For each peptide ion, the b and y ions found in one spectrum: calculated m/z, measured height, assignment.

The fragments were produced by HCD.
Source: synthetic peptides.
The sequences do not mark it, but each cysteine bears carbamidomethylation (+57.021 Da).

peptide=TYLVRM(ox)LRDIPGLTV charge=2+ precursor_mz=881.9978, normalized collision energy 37
118.086 7 y1
219.134 50 y2
265.118 100 b2
378.202 47 b3
486.292 75 y5
582.813 38 b9++
599.376 37 y6
633.372 30 b5
749.942 12 y13++
870.504 15 y8
983.588 17 y9

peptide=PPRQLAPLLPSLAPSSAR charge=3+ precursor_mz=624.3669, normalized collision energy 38
175.119 10 y1
195.113 1 b2
240.140 2 b4++
246.156 2 y2
259.140 5 y5++
296.682 4 b5++
332.200 30 b6++
333.188 2 y3
351.214 5 b3
380.727 45 b7++
420.220 3 y4
437.269 14 b8++
443.243 6 y9++
479.272 1 b4
493.811 3 b9++
517.273 59 y5
588.310 34 y6
592.357 8 b5
663.394 40 b6
701.394 22 y7
760.446 3 b7
788.426 36 y8
873.531 44 b8
885.479 100 y9
986.615 24 b9
998.563 5 y10
1111.647 1 y11
1208.700 1 y12

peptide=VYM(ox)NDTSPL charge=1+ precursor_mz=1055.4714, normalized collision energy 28
229.155 62 y2
263.139 16 b2
316.187 17 y3
410.174 60 b3
417.234 2 y4
524.217 28 b4
639.244 100 b5
740.292 51 b6
793.340 12 y7
827.324 59 b7
924.377 4 b8

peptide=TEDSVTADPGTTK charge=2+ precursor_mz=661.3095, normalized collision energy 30
147.113 3 y1
231.098 41 b2
248.160 3 y2
346.124 20 b3
349.208 1 y3
433.157 15 b4
503.282 100 y5
532.225 4 b5
618.309 12 y6
633.273 3 b6
689.346 18 y7
790.394 65 y8
889.463 14 y9
976.495 13 y10
1091.521 29 y11

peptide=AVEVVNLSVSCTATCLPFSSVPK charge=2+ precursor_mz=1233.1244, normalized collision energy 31
171.113 18 b2
244.166 49 y2
300.155 59 b3
399.224 43 b4
612.335 11 b6
725.419 12 b7
761.419 100 y7
1135.582 12 y10
1206.619 11 y11
1467.697 12 y13
1554.729 59 y14
1740.829 29 y16